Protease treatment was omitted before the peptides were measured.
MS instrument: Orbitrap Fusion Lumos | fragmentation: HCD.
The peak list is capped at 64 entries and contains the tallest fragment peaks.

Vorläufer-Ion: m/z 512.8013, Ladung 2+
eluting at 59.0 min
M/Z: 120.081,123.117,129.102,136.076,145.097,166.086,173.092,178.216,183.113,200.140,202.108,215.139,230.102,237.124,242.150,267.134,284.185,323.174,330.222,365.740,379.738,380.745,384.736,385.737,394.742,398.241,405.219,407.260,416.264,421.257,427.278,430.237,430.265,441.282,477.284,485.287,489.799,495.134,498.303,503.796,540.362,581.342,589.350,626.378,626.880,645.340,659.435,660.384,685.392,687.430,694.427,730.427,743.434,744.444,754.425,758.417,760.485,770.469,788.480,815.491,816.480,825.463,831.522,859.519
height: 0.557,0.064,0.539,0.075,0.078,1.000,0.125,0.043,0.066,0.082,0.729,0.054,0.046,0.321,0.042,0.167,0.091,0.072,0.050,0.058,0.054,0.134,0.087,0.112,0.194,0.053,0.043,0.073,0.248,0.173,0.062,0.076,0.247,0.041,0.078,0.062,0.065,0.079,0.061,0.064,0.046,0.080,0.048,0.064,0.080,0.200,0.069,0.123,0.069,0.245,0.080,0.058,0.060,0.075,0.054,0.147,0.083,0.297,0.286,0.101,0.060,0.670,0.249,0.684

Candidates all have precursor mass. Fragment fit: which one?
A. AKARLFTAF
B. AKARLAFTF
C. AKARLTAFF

A
How many b and y ions does each candidate match? 13 for A, 11 for B and 9 for C.

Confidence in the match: confident
Annotated peaks:
immonium F	120.08
TA-CO internal	145.10
y1	166.09
TA internal	173.09
b2-NH3	183.11
b2	200.14
y2	237.12
b7-H2O++	385.74
b7++	394.74
b8-H2O++	421.26
b4	427.28
b8++	430.27
y8++	477.28
precursor-H2O++	503.80
b5	540.36
a6	659.44
b6	687.43
y6	754.43
a7	760.49
b7-H2O	770.47
b7	788.48
y7	825.46
a8	831.52
b8	859.52